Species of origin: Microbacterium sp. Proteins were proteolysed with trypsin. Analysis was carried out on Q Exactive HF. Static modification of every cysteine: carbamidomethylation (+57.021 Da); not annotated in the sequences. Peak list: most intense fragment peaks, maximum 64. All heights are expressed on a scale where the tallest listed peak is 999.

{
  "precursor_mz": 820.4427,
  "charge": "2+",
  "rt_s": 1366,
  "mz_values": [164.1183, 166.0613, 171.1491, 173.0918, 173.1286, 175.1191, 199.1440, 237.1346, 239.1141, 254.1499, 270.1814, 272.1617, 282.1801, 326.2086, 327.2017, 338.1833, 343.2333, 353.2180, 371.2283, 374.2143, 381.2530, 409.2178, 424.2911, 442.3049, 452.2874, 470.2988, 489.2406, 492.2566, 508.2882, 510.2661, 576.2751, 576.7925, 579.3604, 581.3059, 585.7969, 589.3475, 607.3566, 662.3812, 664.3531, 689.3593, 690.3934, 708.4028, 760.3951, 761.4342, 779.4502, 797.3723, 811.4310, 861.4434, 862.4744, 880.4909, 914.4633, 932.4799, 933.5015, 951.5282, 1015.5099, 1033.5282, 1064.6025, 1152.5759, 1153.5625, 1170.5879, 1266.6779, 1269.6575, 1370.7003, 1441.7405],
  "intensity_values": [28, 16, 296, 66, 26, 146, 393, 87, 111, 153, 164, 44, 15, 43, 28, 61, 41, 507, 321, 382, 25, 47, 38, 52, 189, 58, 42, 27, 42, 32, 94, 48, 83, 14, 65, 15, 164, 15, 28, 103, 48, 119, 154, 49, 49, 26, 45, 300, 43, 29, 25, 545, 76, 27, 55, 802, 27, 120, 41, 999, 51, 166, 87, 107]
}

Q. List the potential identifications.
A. VVATVHTATALSDAQR
ID confidence: 0.99

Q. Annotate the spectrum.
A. 171.1491 [a2] | 173.0918 [int(AT)] | 175.1191 [y1] | 199.1440 [b2] | 237.1346 [int(VH)] | 239.1141 [int(HT)] | 254.1499 [int(VAT-H2O)] | 270.1814 [b3] | 272.1617 [int(VAT)] | 338.1833 [int(TVH)] | 343.2333 [a4] | 353.2180 [b4-H2O] | 371.2283 [b4] | 374.2143 [y3] | 409.2178 [int(ATVH)] | 442.3049 [a5] | 452.2874 [b5-H2O] | 470.2988 [b5] | 489.2406 [y4] | 576.2751 [y5] | 576.7925 [y11-H2O^2] | 579.3604 [a6] | 585.7969 [y11^2] | 589.3475 [b6-H2O] | 607.3566 [b6] | 689.3593 [y6] | 690.3934 [b7-H2O] | 708.4028 [b7] | 760.3951 [y7] | 761.4342 [b8-H2O] | 779.4502 [b8] | 811.4310 [parent-H2O^2] | 861.4434 [y8] | 862.4744 [b9-H2O] | 880.4909 [b9] | 914.4633 [y9-H2O] | 932.4799 [y9] | 951.5282 [b10] | 1015.5099 [y10-H2O] | 1033.5282 [y10] | 1064.6025 [b11] | 1152.5759 [y11-H2O] | 1153.5625 [y11-NH3] | 1170.5879 [y11] | 1266.6779 [b13] | 1269.6575 [y12] | 1370.7003 [y13] | 1441.7405 [y14]

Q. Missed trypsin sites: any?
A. None present.

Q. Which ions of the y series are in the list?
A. y1, y3, y4, y5, y6, y7, y8, y9, y10, y11, y12, y13 and y14.

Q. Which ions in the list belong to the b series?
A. b2, b3, b4, b5, b6, b7, b8, b9, b10, b11 and b13.